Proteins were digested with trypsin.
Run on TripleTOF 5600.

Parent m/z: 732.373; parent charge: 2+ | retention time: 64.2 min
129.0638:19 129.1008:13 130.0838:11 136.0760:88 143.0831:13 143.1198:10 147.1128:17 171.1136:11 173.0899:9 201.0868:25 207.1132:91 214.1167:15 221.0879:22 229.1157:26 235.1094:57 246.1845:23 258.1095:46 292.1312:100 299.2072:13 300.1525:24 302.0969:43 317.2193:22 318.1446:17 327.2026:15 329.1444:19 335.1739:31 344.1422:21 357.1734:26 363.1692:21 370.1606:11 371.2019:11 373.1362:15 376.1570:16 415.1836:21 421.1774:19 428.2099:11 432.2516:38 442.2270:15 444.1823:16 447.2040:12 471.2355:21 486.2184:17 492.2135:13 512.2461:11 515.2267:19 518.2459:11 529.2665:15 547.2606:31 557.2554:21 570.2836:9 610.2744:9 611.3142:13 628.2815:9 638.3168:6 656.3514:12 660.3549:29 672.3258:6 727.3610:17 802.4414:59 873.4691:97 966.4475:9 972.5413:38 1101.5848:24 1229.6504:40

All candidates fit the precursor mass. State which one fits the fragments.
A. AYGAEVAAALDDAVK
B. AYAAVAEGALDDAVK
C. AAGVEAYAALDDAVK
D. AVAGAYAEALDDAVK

Answer: A, AYGAEVAAALDDAVK. Matched b and y ion counts: 14 for A, 7 for B, 8 for C and 6 for D.

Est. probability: 0.99
Peak labels: y1-NH3 130.0838; immonium Y 136.0760; internal AA 143.0831; internal VA-CO 143.1198; y1 147.1128; internal VA 171.1136; internal AE 201.0868; a2 207.1132; b2 235.1094; y2 246.1845; internal GAE 258.1095; b3 292.1312; y3-H2O 299.2072; y3 317.2193; internal AAAL 327.2026; a4 335.1739; b4 363.1692; internal ALDD 415.1836; internal YGAE 421.1774; y4 432.2516; b5 492.2135; y5-H2O 529.2665; y6 660.3549; y8 802.4414; y9 873.4691; y10 972.5413; y11 1101.5848; y13 1229.6504